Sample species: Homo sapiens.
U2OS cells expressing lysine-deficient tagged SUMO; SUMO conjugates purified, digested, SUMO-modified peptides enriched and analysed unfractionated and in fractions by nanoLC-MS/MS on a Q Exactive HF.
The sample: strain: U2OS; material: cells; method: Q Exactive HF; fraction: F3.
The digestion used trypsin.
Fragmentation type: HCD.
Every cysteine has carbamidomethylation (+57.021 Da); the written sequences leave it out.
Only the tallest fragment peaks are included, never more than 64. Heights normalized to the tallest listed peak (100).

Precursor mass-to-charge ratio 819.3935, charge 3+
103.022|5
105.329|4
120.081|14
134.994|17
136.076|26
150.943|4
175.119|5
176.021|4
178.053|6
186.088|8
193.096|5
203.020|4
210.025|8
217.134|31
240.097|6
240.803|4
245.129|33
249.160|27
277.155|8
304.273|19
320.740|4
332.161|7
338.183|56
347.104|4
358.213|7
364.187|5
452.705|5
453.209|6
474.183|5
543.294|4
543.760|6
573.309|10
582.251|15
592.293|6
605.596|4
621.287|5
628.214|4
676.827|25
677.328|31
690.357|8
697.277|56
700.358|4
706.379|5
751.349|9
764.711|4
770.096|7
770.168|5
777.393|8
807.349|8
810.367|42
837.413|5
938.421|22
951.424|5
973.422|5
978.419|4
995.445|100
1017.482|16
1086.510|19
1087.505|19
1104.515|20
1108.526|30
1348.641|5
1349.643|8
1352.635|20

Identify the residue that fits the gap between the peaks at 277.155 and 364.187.
Observed 87.032, residue mass 87.032, matched to serine (S).

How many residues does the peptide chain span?
21 residues in total.

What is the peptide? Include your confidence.
YISQEEGPLSPFLGQLDEDYR, probability 0.99

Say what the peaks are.
120.081 [imm F]; 136.076 [imm Y]; 175.119 [y1]; 186.088 [GQ internal]; 217.134 [PF-CO internal]; 245.129 [PF internal]; 249.160 [a2]; 277.155 [b2]; 332.161 [SPF internal]; 338.183 [y2]; 358.213 [PFL internal]; 364.187 [b3]; 453.209 [y3]; 474.183 [SQEE internal]; 543.294 [PFLGQ internal]; 582.251 [y4]; 621.287 [b5]; 676.827 [y11++]; 677.328 [y11++ 13C]; 697.277 [y5]; 807.349 [b7]; 810.367 [y6]; 938.421 [y7]; 978.419 [y8-NH3]; 995.445 [y8]; 1017.482 [b9]; 1086.510 [b10-H2O]; 1087.505 [b10-NH3]; 1104.515 [b10]; 1108.526 [y9]; 1348.641 [b12]; 1349.643 [b12 13C]; 1352.635 [y11]

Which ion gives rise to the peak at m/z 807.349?
The signal at m/z 807.349 corresponds to b7, namely the first 7 residues (YISQEEG), charge 1+.

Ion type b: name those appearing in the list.
b2, b3, b5, b7, b9, b10 and b12.

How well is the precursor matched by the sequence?
By calculation the m/z is 819.3921, which means an error of +1.8 ppm.

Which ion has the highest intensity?
The signal at m/z 995.445 corresponds to y8, namely the last 8 residues (GQLDEDYR), charge 1+.